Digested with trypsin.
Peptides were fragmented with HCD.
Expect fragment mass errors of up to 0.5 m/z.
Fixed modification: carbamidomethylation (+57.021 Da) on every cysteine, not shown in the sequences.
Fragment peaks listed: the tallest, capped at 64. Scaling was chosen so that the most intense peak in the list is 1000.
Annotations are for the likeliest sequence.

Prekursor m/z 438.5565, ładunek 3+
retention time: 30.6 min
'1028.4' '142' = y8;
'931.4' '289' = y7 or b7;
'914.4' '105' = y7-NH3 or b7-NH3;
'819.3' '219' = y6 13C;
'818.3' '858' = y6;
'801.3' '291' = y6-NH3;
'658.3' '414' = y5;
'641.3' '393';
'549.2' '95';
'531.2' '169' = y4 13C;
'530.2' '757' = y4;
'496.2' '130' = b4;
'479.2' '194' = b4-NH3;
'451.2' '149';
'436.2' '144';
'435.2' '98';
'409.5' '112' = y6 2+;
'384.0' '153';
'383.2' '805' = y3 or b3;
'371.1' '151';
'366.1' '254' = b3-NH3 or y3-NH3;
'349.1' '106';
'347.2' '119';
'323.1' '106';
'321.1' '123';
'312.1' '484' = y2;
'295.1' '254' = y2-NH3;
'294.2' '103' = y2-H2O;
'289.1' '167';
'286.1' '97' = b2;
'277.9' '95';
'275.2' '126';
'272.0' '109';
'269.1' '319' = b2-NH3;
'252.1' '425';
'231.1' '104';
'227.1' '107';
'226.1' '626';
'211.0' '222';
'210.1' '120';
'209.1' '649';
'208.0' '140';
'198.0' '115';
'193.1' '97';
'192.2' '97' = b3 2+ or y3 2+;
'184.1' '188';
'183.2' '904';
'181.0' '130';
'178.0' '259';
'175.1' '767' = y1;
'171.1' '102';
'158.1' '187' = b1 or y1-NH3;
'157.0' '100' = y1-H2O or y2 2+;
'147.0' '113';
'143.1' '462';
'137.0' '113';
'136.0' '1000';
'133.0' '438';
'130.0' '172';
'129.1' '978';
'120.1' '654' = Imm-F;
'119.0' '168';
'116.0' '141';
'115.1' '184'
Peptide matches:
* (+43.01)-NKPICQFAHR [probable]
Elemental formula: C56H88N20O15S | Calculated mass: 1312.6459 Da | Precursor mass error: +1.4 ppm | Share of listed intensity explained: 44% | Bond coverage: 6 of 9 | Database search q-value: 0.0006